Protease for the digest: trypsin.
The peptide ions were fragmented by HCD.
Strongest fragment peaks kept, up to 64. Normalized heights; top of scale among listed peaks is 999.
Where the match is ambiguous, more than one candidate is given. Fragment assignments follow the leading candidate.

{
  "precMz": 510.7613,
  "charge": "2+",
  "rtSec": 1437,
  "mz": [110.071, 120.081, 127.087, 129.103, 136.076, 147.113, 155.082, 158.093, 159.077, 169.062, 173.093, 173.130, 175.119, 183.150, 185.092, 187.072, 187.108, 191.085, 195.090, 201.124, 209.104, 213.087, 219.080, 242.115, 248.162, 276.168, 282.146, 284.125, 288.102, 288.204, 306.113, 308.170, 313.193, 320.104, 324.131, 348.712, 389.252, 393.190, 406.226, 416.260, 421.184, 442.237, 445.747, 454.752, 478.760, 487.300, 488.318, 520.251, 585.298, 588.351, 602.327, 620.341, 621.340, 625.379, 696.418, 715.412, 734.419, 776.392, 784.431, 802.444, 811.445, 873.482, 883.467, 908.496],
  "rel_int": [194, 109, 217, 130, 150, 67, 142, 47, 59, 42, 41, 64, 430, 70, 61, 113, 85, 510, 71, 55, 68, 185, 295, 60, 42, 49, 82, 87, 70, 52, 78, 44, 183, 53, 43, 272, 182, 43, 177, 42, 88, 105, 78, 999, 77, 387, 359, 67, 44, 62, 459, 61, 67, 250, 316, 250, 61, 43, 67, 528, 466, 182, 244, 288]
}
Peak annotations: 155.082 (b2-CH4SO), 158.093 (y1-NH3), 175.119 (y1), 191.085 (a2), 219.080 (b2), 242.115 (b3-CH4SO), 288.102 (b3-H2O), 288.204 (y2), 306.113 (b3), 416.260 (y3), 478.760 (precursor-CH4SO++), 487.300 (y4), 585.298 (y5-NH3), 602.327 (y5), 715.412 (y6), 784.431 (y7-H2O), 802.444 (y7), 873.482 (y8)
Top hit: M(+15.99)ASIDAQLR (0.99)
Theoretical neutral mass: 1019.5070 Da
Precursor error: +1.0 ppm
Bond coverage: 8 of 8
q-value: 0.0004
Measured neutral mass: 1019.508 Da
Order taken from the database: none
Probable second peptide in the scan: IPDAHVLTR, 2+, precursor 511.29. Ions: 276.168 (y2), 389.252 (y3), 488.318 (y4), 625.379 (y5), 696.418 (y6), 811.445 (y7), 908.496 (y8)